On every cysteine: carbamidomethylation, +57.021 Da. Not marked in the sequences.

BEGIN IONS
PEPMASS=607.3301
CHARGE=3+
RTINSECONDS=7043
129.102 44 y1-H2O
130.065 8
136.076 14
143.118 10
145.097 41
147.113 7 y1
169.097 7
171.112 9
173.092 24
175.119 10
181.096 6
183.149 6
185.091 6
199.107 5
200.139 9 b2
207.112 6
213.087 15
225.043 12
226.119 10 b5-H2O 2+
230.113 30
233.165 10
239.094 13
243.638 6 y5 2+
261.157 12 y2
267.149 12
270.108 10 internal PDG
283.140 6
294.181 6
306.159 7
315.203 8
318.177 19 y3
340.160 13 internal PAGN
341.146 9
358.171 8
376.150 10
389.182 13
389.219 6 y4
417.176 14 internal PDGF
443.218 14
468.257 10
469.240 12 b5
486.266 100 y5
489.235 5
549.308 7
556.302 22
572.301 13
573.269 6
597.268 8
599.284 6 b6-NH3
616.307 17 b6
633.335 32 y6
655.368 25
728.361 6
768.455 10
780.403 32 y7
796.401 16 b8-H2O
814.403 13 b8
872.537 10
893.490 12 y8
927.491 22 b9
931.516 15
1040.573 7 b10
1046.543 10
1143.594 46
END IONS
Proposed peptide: AKPDGFPTLLFFPAGNK
Confidence: 0.99
Next best: none
Modified residues: none
Molecular formula: C88H130N20O22
Calculated monoisotopic mass: 1818.9669 Da
Mass error: +0.9 ppm
Explained intensity: 45%
Bonds covered: 12 of 16
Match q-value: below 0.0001
Precursor neutral mass: 1818.968 Da

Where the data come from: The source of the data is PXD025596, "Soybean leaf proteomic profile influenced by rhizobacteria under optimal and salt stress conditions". Species of origin: Glycine max. Soybean seeds were inoculated with the rhizobacteria Rhizobium sp. SL42, Hydrogenophaga sp. SL48, or both, with or without Bradyrhizobium japonicum, and grown under optimal or 150 mM NaCl conditions. Leaf proteomes were compared between inoculated and control plants to study growth promotion and salt stress responses. Experimental condition: material: leaf; setting: growth chamber, vermiculite; time: 28 days after planting. Proteins were cut into peptides with trypsin. Measured on Q Exactive HF.